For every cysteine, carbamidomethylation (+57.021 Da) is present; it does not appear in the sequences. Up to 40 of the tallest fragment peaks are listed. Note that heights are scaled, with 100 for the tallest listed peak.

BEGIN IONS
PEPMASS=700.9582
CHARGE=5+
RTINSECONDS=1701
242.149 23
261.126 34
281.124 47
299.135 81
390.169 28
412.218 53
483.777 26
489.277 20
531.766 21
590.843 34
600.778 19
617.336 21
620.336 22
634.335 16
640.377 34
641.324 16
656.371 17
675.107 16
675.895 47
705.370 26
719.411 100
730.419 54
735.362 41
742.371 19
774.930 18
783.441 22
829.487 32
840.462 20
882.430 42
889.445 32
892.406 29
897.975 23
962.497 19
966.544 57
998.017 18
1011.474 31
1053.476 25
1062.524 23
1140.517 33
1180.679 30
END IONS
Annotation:
489.28 y4
617.34 y5
730.42 y6
829.49 y7
966.54 y8
483.78 y8++
1180.68 y10
590.84 y10++
640.38 y11++
675.90 y12++
719.41 y13++
783.44 y14++
840.46 y15++
897.98 y16++
962.50 y17++
998.02 y18++
774.93 y14-NH3++
299.14 b3-H2O
412.22 b4-H2O
242.15 internal LQ
641.32 internal PTKADQ
Candidate: NTTIPTKADQTFSTAEDNQSAVTIHVLQGERK - strong
PTMs: none
Calculated mass: 3499.7543 Da
Mass error: +0.1 ppm
Matched intensity: 59%
Cleavages seen: 14 of 31
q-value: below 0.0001
Protein match: Chaperone protein DnaK (dnaK, B6EKA1)
Protein's organism: Aliivibrio salmonicida
Order not fixed by the main ion series: N1-T14, T23-I24, G29-K32

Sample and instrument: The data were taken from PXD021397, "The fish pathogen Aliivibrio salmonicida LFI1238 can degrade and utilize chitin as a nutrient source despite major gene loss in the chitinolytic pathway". Sample source (organism): Aliivibrio salmonicida LFI1238. Sample conditions: strain: LFI1238; medium: minimal medium with 1% beta-chitin as sole carbon source; time: mid-exponential phase. Cleaved with trypsin. Acquired on Q Exactive with HCD.